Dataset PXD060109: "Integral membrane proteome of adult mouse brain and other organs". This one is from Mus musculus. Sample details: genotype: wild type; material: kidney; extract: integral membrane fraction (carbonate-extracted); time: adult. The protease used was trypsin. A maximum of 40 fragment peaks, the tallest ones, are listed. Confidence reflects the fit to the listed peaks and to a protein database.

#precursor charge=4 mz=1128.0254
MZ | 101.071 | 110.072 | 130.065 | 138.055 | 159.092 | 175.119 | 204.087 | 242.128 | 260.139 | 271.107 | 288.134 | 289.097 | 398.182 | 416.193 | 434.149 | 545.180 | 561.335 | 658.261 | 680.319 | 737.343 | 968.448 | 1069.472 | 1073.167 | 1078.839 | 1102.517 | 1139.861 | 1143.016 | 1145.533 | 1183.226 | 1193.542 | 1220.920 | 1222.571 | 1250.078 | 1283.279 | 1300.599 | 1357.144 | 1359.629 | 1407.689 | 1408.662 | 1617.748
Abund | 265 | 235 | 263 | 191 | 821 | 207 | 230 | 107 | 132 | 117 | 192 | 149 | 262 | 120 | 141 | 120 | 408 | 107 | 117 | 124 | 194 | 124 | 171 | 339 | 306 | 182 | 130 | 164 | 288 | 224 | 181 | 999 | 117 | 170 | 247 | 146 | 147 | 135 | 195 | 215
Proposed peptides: {"WTQC[Carbamidomethyl]SWLLEAPEGHTITLTFSDFSVENHPTC[Carbamidomethyl]TSDSVTVR": "99%"}
Modifications: carbamidomethylation on C4 and carbamidomethylation on C31
Formula: C197H294N52O66S2
Monoisotopic mass: 4508.0689 Da
Matched intensity: 78%
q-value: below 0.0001
Measured neutral mass: 4508.072 Da
What each peak is: 175.12 = y(1); 561.34 = y(5); 1222.57 = y(11); 1359.63 = y(12); 680.32 = y(12)^2; 737.34 = y(13)^2; 968.45 = y(17)^2; 1069.47 = y(19)^2; 1143.02 = y(20)^2; 1193.54 = y(21)^2; 1250.08 = y(22)^2; 1300.60 = y(23)^2; 1357.14 = y(24)^2; 1617.75 = y(29)^2; 1078.84 = y(29)^3; 1102.52 = y(30)^3; 1145.53 = y(31)^3; 1183.23 = y(32)^3; 1220.92 = y(33)^3; 288.13 = b(2); 416.19 = b(3); 398.18 = b(3)-H2O; 260.14 = a(2); 289.10 = int QC[Carbamidomethyl]; 434.15 = int C[Carbamidomethyl]SW; 101.07 = immonium Q; 110.07 = immonium H; 159.09 = immonium W